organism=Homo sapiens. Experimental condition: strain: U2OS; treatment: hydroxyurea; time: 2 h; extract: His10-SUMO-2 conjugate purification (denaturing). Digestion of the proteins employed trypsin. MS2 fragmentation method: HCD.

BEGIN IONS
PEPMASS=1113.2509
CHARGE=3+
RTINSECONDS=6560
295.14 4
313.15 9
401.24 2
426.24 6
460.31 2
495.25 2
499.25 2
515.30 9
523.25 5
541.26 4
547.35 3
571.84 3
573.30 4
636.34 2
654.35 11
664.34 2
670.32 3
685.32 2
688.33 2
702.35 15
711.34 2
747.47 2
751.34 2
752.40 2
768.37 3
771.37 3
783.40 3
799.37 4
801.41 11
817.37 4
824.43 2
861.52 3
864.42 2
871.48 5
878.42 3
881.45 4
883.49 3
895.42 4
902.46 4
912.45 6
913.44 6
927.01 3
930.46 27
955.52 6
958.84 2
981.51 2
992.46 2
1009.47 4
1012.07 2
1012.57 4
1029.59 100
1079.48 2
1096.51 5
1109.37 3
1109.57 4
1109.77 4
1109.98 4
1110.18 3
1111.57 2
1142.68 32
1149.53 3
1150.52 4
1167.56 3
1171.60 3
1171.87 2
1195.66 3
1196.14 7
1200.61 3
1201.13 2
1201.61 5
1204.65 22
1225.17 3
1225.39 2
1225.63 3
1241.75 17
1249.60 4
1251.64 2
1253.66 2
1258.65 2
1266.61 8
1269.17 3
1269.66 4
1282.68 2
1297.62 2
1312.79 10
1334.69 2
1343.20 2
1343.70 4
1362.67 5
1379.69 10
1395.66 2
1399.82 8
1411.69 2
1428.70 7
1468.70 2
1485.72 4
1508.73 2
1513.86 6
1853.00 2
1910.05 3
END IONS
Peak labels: y4 (460.31), y5 (547.35), y7 (747.47), y10 (1029.59), y10(2+) (515.30), y11 (1142.68), y11(2+) (571.84), y12 (1241.75), y13 (1312.79), y14 (1399.82), y15 (1513.86), y18 (1853.00), y18(2+) (927.01), y19 (1910.05), y19(2+) (955.52), y20(2+) (1012.07), y24(2+) (1204.65), y25(2+) (1269.17), b5 (541.26), b6 (654.35), b7 (801.41), b8 (930.46), b13 (1428.70), b14 (1485.72), y10-17 (1012.57), y24-17(2+) (1196.14), b5-18 (523.25), b6-18 (636.34), b7-18 (783.40), b8-18 (912.45), b8-17 (913.44), b12-18 (1297.62), b14-17 (1468.70), a8 (902.46), PSQ-18 internal (295.14), PSQ internal (313.15), LSSL internal (401.24), LPSQ internal (426.24), PSSNL internal (499.25), PSQLF internal (573.30), PSQLFE internal (702.35)
Putative peptide: DLPSQLFEPSSNLGPNQNSAVIPANSLSSLIK 99%
Modified residues: none
Monoisotopic mass: 3336.7201 Da
Error: +3.2 ppm
Intensity explained: 68%
Bonds covered: 16 of 31
Protein match: Sal-like protein 1 (SALL1, Q9NSC2)
Residues: 1055-1086
Measured neutral mass: 3336.731 Da
Order not shown by the fragments: D1-Q5, P9-N12, P15-Q17, P23-N25, S26-L27, S29-K32